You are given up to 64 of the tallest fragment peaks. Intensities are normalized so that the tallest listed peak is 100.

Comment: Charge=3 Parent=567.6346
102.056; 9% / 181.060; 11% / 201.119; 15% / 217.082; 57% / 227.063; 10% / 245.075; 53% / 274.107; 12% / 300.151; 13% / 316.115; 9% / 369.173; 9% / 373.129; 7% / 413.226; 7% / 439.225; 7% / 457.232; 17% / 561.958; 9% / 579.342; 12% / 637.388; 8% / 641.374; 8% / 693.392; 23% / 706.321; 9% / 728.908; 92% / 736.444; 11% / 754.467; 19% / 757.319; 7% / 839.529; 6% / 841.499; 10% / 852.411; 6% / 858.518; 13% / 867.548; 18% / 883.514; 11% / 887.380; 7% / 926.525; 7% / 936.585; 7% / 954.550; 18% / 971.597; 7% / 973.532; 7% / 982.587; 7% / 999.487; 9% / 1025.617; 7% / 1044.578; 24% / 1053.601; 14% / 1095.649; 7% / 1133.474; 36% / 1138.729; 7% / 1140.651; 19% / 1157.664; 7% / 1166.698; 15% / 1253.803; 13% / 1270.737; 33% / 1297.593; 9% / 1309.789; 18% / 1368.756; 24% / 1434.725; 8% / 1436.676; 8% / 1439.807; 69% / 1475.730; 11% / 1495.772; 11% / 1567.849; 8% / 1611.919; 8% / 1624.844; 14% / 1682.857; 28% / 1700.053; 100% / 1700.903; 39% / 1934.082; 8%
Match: DEADILADRKAVISQG
Confidence in the match: almost certain
PTMs: none
Molecular formula: C71H121N21O27
Calculated mass: 1699.8741 Da
Share of listed intensity explained: 52%
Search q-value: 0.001
Protein match: Cholesterol transporter ABCA5 (ABCA5, Q8WWZ7)
Protein's organism: Homo sapiens
Residues the ladder does not order: D1-E2, K10-G16
Ions assigned:
y14++	728.908
y14-NH3	1439.807
a2	217.082
b2	245.075
p	1700.903
y12	1270.737
y10	1044.578
y13-NH3	1368.756
y13++	693.392
y11-NH3	1140.651
internal-IS	201.119
y8	858.518
internal-ADI	300.151
y3-NH3	274.107
y11++	579.342
b2-H2O	227.063
y8-NH3	841.499
b9	999.487
b3	316.115
p-NH3+++	561.958
imm(E)	102.056
y15-H2O	1567.849
y11	1157.664
y9	973.532

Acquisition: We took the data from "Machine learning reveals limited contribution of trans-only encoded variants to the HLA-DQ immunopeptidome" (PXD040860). The sample comes from Homo sapiens. Recorded for this sample: run type: fraction series; strain: IHW09023; material: HLA-homozygous B lymphoblastoid cells; medium: RPMI with 15% fetal bovine serum and sodium pyruvate; extract: HLA-DQ-bound peptides (SPVL3 antibody affinity eluate); fraction: RP-HPLC fraction 19. No protease was used to prepare these peptides. Note that the instrument was TripleTOF 5600.